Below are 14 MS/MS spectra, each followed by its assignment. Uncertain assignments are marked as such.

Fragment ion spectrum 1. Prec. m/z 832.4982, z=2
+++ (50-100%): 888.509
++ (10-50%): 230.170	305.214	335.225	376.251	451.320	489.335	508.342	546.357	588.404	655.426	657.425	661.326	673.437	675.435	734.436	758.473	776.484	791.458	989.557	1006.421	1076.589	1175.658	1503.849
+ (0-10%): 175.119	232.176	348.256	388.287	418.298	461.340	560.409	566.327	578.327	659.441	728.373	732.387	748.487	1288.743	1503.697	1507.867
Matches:
1) [+304.2071]-AIVSTPGPEGK[+304.2071] (confidence 99%)
Fragment assignments: intact tag = 305.214, a1 = 348.256, b1 = 376.251, y1 = 451.320, a2 = 461.340, b2 = 489.335, y2 = 508.342, a3 = 560.409, b3 = 588.404, b4-18 = 657.425, b4 = 675.435, y4 = 734.436, a5 = 748.487, b5-18 = 758.473, b5 = 776.484, y5 = 791.458, y6 = 888.509, y7 = 989.557, y8 = 1076.589, y9 = 1175.658, y10 = 1288.743

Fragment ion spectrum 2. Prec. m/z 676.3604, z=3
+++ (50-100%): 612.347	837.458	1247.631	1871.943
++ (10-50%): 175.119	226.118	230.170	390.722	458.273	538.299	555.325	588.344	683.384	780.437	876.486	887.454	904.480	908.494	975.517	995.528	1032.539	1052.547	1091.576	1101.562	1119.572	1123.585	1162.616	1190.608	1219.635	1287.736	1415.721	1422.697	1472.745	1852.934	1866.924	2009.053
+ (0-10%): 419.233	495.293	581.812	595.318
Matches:
1) [+304.2071]-RGSP[+15.9949]GEAGSAGPAGPP[+15.9949]GLR (confidence 70%)
2) none of these (confidence 30%)
Fragment assignments: y1 = 175.119, AGP internal = 226.118, y8^2 = 390.722, y9^2 = 419.233, y4 = 458.273, y5-17 = 538.299, y5 = 555.325, b3-17 = 588.344, y6-17 = 595.318, y6 = 612.347, y7 = 683.384, y8 = 780.437, y9 = 837.458, a6 = 876.486, b6-17 = 887.454, b6 = 904.480, y10 = 908.494, b7 = 975.517, y11 = 995.528, b8 = 1032.539, y12 = 1052.547, a9 = 1091.576, b9-18 = 1101.562, b9 = 1119.572, y13 = 1123.585, a10 = 1162.616, b10 = 1190.608, a11 = 1219.635, b11 = 1247.631, b13 = 1415.721, y16 = 1422.697, b14 = 1472.745, b18 = 1852.934

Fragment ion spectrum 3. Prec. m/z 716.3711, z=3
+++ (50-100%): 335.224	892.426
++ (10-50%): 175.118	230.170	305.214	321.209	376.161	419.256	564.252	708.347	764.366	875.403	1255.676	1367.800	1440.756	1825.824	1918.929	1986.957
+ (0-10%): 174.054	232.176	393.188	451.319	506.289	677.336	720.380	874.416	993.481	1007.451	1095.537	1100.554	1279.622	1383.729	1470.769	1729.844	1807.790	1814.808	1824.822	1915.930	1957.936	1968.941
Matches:
1) [+304.2071]-NSSDK[+304.2071]DQSLGNW[+31.9898]R (confidence 90%)
Fragment assignments: y1 = 175.118, intact tag = 305.214, y2-17 = 376.161, y2 = 393.188, b1 = 419.256, b2 = 506.289, y4 = 564.252, y5 = 677.336, b4 = 708.347, y9^2 = 720.380, y6 = 764.366, y7-18 = 874.416, y7-17 = 875.403, y7 = 892.426, y8 = 1007.451, b6 = 1255.676, b7 = 1383.729, b8 = 1470.769

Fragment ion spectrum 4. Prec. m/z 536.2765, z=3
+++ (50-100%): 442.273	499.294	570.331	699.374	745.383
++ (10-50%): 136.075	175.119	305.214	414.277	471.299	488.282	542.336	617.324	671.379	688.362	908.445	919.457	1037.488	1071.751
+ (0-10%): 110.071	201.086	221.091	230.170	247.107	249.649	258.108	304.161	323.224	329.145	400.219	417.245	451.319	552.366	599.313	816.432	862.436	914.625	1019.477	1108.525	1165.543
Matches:
1) [+304.2071]-HGAEYGAEALER (confidence 99%)
Fragment assignments: imm H = 110.071, imm Y = 136.075, y1 = 175.119, AE internal = 201.086, YG internal = 221.091, GAE internal = 258.108, y2 = 304.161, intact tag = 305.214, GAEA internal = 329.145, y3-17 = 400.219, a1 = 414.277, y3 = 417.245, b1 = 442.273, a2 = 471.299, y4 = 488.282, b2 = 499.294, a3 = 542.336, b3 = 570.331, y5-18 = 599.313, y5 = 617.324, a4 = 671.379, y6 = 688.362, b4 = 699.374, y7 = 745.383, b5 = 862.436, y8 = 908.445, b6 = 919.457, y9-18 = 1019.477, y9 = 1037.488, y10 = 1108.525, y11 = 1165.543

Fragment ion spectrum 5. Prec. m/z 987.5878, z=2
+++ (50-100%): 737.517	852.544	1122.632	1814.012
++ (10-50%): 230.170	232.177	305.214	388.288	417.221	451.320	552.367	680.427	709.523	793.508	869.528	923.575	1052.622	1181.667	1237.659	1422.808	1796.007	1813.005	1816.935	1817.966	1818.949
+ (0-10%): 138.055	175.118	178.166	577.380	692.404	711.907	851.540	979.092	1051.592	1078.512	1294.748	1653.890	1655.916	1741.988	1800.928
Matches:
1) [+304.2071]-K[+304.2071]N[+0.9840]AEELQTK[+304.2071] (confidence 99%)
Fragment assignments: intact tag = 305.214, y1 = 451.320, y2 = 552.367, y3 = 680.427, a1 = 709.523, b7^2 = 711.907, b1 = 737.517, y4 = 793.508, b2 = 852.544, b3 = 923.575, y6 = 1051.592, b4 = 1052.622, y7 = 1122.632, b5 = 1181.667, y8 = 1237.659, b6 = 1294.748, b7 = 1422.808

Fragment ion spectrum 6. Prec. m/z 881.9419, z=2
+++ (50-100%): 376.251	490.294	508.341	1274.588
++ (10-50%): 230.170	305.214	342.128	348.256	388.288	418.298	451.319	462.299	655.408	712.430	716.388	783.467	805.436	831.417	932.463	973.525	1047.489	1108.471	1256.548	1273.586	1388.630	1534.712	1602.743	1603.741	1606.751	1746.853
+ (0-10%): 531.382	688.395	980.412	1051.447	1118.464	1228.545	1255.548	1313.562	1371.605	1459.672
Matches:
1) [+304.2071]-ANPEDC[+45.9877]AGFGK[+304.2071] (confidence 90%)
Fragment assignments: intact tag = 305.214, PED internal = 342.128, a1 = 348.256, b1 = 376.251, y1 = 451.319, a2 = 462.299, b2 = 490.294, y2 = 508.341, y3 = 655.408, a4 = 688.395, y4 = 712.430, b4 = 716.388, y5 = 783.467, b5 = 831.417, y6 = 932.463, b6 = 980.412, y7 = 1047.489, b7 = 1051.447, b8 = 1108.471, b9 = 1255.548, y9 = 1273.586

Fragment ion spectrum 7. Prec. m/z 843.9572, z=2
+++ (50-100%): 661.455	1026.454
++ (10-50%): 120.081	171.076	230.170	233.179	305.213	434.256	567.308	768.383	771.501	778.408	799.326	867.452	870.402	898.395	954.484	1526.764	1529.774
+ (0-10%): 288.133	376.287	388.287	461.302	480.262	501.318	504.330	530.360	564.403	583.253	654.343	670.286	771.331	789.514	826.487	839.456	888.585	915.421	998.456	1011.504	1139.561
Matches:
1) [+304.2071]-EC[+45.9877]SEVQPK[+304.2071]L (confidence 90%)
Fragment assignments: intact tag = 305.213, b1 = 434.256, PK[+304.2071] internal = 530.360, y2 = 564.403, b2 = 583.253, y3 = 661.455, b3 = 670.286, a4 = 771.331, y4-18 = 771.501, b8^2 = 778.408, y4 = 789.514, b4 = 799.326, a5 = 870.402, y5 = 888.585, b5 = 898.395, a6 = 998.456, b6 = 1026.454

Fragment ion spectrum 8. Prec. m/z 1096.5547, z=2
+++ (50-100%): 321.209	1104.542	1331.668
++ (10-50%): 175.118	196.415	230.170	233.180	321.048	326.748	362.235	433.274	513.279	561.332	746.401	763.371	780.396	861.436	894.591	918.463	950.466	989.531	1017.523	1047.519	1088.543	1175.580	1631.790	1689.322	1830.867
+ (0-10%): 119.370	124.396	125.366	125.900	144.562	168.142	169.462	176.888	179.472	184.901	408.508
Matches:
1) [+304.2071]-GAQGQDGVAGPP[+15.9949]GPP[+15.9949]GPP[+15.9949]GAR (confidence 65%)
2) none of these (confidence 35%)
Fragment assignments: y1 = 175.118, b1 = 362.235, b2 = 433.274, y5 = 513.279, b3 = 561.332, b5 = 746.401, y8-17 = 763.371, y8 = 780.396, b6 = 861.436, b7 = 918.463, y10 = 950.466, a8 = 989.531, b8 = 1017.523, y11 = 1047.519, y12 = 1104.542, y13 = 1175.580, y15 = 1331.668, y18 = 1631.790, y20 = 1830.867

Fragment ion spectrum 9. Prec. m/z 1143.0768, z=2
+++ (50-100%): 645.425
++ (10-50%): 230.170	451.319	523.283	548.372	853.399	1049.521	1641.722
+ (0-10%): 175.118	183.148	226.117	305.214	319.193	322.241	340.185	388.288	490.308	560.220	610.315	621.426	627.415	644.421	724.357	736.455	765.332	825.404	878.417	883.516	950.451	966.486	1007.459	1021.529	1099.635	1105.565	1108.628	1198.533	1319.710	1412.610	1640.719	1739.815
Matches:
1) [+304.2071]-W[+31.9898]SGGEPVC[+45.9877]VDIDPPK[+304.2071] (confidence 40%)
2) none of these (confidence 60%)
Fragment assignments: intact tag = 305.214, y1 = 451.319, b1 = 523.283, y2 = 548.372, PVC[+45.9877]VD internal = 560.220, b2 = 610.315, y3-18 = 627.415, y3 = 645.425, b4 = 724.357, a5 = 825.404, b5 = 853.399, b6 = 950.451, a7 = 1021.529, b7 = 1049.521, b10 = 1412.610, b12 = 1640.719

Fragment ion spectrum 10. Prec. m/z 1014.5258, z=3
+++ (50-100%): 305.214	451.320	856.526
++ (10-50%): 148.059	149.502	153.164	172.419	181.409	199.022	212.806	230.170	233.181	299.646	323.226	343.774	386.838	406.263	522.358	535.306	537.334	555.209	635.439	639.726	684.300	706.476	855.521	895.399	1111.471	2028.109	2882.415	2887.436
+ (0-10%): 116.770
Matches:
1) [+304.2071]-TEC[+45.9877]PNTN[+0.9840]EGK[+304.2071]STSETTALAK[+304.2071] (confidence 90%)
Fragment assignments: intact tag = 305.214, b1 = 406.263, y1 = 451.320, y2 = 522.358, b2 = 535.306, y3 = 635.439, b3 = 684.300, y4 = 706.476, b5 = 895.399, b7 = 1111.471, y14-18 = 2028.109

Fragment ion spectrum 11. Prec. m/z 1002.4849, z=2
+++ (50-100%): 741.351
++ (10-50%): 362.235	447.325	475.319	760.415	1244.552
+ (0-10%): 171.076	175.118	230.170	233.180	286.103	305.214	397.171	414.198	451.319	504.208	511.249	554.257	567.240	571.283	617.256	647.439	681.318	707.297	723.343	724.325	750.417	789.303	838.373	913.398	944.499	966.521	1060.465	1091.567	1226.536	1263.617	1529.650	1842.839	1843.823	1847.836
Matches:
1) [+304.2071]-GIP[+15.9949]GDP[+15.9949]AFGDP[+15.9949]GPP[+15.9949]GER (confidence 65%)
2) none of these (confidence 35%)
Fragment assignments: P[+15.9949]G internal = 171.076, y1 = 175.118, P[+15.9949]GD internal = 286.103, intact tag = 305.214, b1 = 362.235, PP[+15.9949]GE internal = 397.171, a2 = 447.325, b2 = 475.319, P[+15.9949]AFGD internal = 504.208, y5-17 = 554.257, P[+15.9949]GPP[+15.9949]GE internal = 567.240, y5 = 571.283, P[+15.9949]GDP[+15.9949]AF internal = 617.256, y7-18 = 723.343, y7-17 = 724.325, y7 = 741.351, b5 = 760.415, y8-18 = 838.373, y9 = 913.398, b7 = 944.499, y10 = 1060.465, b8 = 1091.567, y12-18 = 1226.536, y12 = 1244.552, b10 = 1263.617, y15 = 1529.650

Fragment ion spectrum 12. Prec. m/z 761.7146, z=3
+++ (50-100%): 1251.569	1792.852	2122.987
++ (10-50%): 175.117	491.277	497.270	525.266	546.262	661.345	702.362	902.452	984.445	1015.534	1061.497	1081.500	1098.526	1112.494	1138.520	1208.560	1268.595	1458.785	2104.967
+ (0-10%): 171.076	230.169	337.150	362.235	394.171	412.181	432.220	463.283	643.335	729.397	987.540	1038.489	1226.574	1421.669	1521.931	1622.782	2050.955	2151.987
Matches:
1) [+304.2071]-GEP[+15.9949]GPSGLP[+15.9949]GPP[+15.9949]GERGGP[+15.9949]GSR (confidence 75%)
2) none of these (confidence 25%)
Fragment assignments: P[+15.9949]G internal = 171.076, y1 = 175.117, b1 = 362.235, P[+15.9949]GPSG internal = 412.181, y4 = 432.220, a2 = 463.283, b2 = 491.277, P[+15.9949]GPSGL internal = 525.266, y6 = 546.262, b4-18 = 643.335, b4 = 661.345, y7 = 702.362, b7 = 902.452, y10-17 = 984.445, a8 = 987.540, b8 = 1015.534, y11-17 = 1081.500, y11 = 1098.526, y12-17 = 1138.520, y13-17 = 1251.569, y13 = 1268.595, y15-17 = 1421.669, y17 = 1622.782, y19 = 1792.852

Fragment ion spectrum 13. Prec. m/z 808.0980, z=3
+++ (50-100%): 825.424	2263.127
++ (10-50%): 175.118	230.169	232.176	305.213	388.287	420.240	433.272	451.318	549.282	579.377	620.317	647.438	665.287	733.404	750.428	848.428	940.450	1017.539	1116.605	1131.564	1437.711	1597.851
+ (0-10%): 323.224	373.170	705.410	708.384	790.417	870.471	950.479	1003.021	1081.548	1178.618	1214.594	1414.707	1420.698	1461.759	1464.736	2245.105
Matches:
1) [+304.2071]-DEALDTTK[+304.2071]DPC[+45.9877]QK[+304.2071] (confidence 90%)
Fragment assignments: intact tag = 305.213, b1 = 420.240, y1 = 451.318, b2 = 549.282, y2 = 579.377, b3 = 620.317, a4 = 705.410, b4 = 733.404, DTTK[+304.2071] internal = 750.428, b9-18^2 = 790.417, y4 = 825.424, b5 = 848.428, y5 = 940.450, b9 = 1597.851

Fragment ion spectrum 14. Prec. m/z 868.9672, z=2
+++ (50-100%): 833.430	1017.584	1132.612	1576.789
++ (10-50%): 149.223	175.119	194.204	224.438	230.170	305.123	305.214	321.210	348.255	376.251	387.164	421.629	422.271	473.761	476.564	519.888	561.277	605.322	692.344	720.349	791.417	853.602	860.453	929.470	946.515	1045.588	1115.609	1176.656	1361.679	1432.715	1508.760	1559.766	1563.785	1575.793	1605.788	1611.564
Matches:
1) [+304.2071]-ANDDIIVNW[+3.9949]VNR (confidence 85%)
2) none of these (confidence 15%)
Fragment assignments: y1 = 175.119, NW[+3.9949] internal = 305.123, intact tag = 305.214, a1 = 348.255, b1 = 376.251, y4-17 = 561.277, b3 = 605.322, y5 = 692.344, b4 = 720.349, y6 = 791.417, b5 = 833.430, parent-17^2 = 860.453, b6 = 946.515, y8 = 1017.584, b7 = 1045.588, y9 = 1132.612, y11 = 1361.679

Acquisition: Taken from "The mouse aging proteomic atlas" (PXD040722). The sample analysed here came from Mus musculus. The digesting enzyme was trypsin. Run on Orbitrap Fusion Lumos.